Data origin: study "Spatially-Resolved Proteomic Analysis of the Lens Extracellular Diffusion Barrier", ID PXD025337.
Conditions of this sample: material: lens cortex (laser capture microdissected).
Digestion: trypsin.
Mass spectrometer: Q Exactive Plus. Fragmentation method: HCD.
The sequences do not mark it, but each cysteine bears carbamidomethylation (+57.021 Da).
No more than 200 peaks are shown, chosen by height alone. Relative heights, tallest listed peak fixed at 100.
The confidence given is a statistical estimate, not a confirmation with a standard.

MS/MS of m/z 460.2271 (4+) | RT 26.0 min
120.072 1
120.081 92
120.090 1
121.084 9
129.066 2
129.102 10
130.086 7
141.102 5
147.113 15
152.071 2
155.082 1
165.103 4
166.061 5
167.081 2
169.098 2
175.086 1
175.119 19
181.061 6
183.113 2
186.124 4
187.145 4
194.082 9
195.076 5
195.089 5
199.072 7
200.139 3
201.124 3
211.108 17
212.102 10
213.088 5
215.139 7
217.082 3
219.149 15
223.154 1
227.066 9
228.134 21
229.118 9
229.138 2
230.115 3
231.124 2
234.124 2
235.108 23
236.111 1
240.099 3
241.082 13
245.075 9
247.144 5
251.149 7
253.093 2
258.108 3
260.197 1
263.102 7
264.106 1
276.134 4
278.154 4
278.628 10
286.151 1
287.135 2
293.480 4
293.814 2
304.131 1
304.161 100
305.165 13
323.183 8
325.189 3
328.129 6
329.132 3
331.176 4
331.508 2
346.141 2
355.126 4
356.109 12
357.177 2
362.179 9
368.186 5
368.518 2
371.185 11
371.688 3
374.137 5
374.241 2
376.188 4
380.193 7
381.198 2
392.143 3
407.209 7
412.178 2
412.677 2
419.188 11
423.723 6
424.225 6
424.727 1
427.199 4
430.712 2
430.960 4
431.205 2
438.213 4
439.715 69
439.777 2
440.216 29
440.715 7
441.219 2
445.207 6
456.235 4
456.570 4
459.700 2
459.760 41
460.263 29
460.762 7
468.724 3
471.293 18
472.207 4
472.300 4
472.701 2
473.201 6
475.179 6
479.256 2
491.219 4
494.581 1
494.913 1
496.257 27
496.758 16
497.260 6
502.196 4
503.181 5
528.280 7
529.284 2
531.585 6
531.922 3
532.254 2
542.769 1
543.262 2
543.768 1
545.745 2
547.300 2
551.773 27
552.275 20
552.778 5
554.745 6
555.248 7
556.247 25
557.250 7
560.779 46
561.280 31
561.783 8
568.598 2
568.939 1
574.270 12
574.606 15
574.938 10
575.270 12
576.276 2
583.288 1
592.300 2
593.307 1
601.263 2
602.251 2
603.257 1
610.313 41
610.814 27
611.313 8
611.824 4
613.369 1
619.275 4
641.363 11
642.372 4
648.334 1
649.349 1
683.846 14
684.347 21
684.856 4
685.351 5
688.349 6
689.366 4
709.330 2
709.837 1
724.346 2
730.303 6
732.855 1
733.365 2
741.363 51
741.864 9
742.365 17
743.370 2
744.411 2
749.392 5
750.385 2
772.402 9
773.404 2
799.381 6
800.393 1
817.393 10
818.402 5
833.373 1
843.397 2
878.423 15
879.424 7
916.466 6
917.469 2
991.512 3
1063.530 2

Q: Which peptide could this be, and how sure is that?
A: {"VQEDFVEIHGKHN(deam)ER": "almost certain"}

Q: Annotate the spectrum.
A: 120.081 [immonium F] | 121.084 [immonium F isotope] | 175.119 [y1+] | 186.124 [int GK] | 195.089 [int HG] | 200.139 [a2+] | 201.124 [int VE-CO] | 211.108 [b2-NH3+] | 217.082 [int ED-CO] | 219.149 [int FV-CO] | 223.154 [int IH-CO] | 227.066 [int ED-H2O] | 228.134 [b2+] | 229.118 [int VE] | 229.138 [b2+ isotope] | 230.115 [int QE-CO] | 235.108 [int DF-CO] | 236.111 [int DF-CO isotope] | 240.099 [int QE-H2O] | 245.075 [int ED] | 247.144 [int FV] | 251.149 [int IH] | 253.093 [int HN(deam)] | 258.108 [int QE] | 263.102 [int DF] | 264.106 [int DF isotope] | 278.628 [y4++] | 286.151 [y2-H2O+] | 287.135 [y2-NH3+] | 293.480 [y7+++] | 293.814 [y7+++ isotope] | 304.161 [y2+] | 305.165 [y2+ isotope] | 323.183 [int HGK] | 331.176 [y8+++] | 331.508 [y8+++ isotope] | 357.177 [b3+] | 362.179 [y6-H2O++] | 371.185 [y6++] | 371.688 [y6++ isotope] | 374.137 [int EDF-H2O] | 376.188 [int FVE] | 380.193 [int EIH] | 381.198 [int EIH isotope] | 392.143 [int EDF] | 407.209 [y10+++] | 419.188 [y3+] | 430.712 [y7-H2O++] | 431.205 [y7-NH3++] | 438.213 [int GKHN(deam)] | 439.715 [y7++] | 440.216 [y7++ isotope] | 440.715 [y7++ 2nd isotope] | 441.219 [y7++ 3rd isotope] | 456.235 [y11+++] | 456.570 [y11+++ isotope] | 472.207 [b4+] | 494.581 [y12+++] | 494.913 [y12+++ isotope] | 496.257 [y8++] | 496.758 [y8++ isotope] | 497.260 [y8++ 2nd isotope] | 551.773 [y9-H2O++] | 552.275 [y9-H2O++ isotope] | 552.778 [y9-H2O++ 2nd isotope] | 556.247 [y4+] | 557.250 [y4+ isotope] | 560.779 [y9++] | 561.280 [y9++ isotope] | 561.783 [y9++ 2nd isotope] | 601.263 [b5-H2O+] | 602.251 [b5-NH3+] | 603.257 [b5-NH3+ isotope] | 610.313 [y10++] | 610.814 [y10++ isotope] | 611.313 [y10++ 2nd isotope] | 619.275 [b5+] | 683.846 [y11++] | 684.347 [y5+] | 685.351 [y5+ isotope] | 732.855 [y12-NH3++] | 741.363 [y6+] | 742.365 [y6+ isotope] | 743.370 [y6+ 2nd isotope] | 878.423 [y7+] | 879.424 [y7+ isotope] | 991.512 [y8+]

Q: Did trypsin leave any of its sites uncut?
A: 1; cleavage was missed after K11.

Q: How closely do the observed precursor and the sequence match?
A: The theoretical value, m/z 460.2261, yields a relative error of +2.1 ppm.